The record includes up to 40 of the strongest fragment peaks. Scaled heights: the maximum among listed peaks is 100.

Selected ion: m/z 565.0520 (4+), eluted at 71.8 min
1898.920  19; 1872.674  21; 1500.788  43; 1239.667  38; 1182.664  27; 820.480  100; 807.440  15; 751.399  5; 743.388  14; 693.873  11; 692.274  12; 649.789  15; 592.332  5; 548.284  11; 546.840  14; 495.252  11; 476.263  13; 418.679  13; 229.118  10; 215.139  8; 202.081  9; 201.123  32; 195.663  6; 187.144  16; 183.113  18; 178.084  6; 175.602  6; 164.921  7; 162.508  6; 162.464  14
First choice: EVSNLTINFGPQHPAAHGVLR (prob. 90%)
Modified residues: none | Molecular formula: C100H157N31O29 | Precursor mass error: +1.1 ppm | Matched intensity: 59% | Bonds covered: 7 of 20 | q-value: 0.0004 | Neutral mass: 2256.179 Da | Residues the ladder does not order: E1-V2, S3-T6, P11-H13, P14-R21
Assignments: 187.144: internal LT-CO, 201.123: a2, 202.081: internal SN, 215.139: internal LT, 229.118: b2, 693.873: y13++, 807.440: y15++, 820.480: y8, 1182.664: y11, 1239.667: y12, 1500.788: y14

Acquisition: Sample species: Carassius carassius. Experimental condition: material: brain; extract: phosphopeptides (TiO2 enrichment). Proteins were digested with trypsin. The mass spectrometer used for acquisition was Q Exactive.